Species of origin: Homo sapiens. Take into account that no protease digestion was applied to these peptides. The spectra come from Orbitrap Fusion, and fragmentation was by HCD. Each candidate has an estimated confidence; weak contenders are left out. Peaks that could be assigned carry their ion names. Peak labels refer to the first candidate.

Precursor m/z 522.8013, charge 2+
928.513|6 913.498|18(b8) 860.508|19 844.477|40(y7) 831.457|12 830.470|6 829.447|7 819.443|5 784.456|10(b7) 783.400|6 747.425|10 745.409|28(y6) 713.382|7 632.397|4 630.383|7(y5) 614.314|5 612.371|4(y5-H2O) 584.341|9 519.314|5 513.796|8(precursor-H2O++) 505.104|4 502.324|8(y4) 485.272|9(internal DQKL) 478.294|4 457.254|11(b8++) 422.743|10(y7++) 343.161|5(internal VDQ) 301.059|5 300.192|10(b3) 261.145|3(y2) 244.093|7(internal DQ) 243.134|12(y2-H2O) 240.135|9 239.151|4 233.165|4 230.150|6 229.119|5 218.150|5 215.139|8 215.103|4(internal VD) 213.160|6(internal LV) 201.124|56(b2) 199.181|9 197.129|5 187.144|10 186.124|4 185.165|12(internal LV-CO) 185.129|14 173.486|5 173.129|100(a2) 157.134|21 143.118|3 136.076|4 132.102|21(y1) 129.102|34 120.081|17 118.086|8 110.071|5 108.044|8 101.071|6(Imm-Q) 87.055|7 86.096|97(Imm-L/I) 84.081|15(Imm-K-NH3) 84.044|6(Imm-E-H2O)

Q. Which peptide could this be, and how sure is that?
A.
  SLVDQKLEL 99%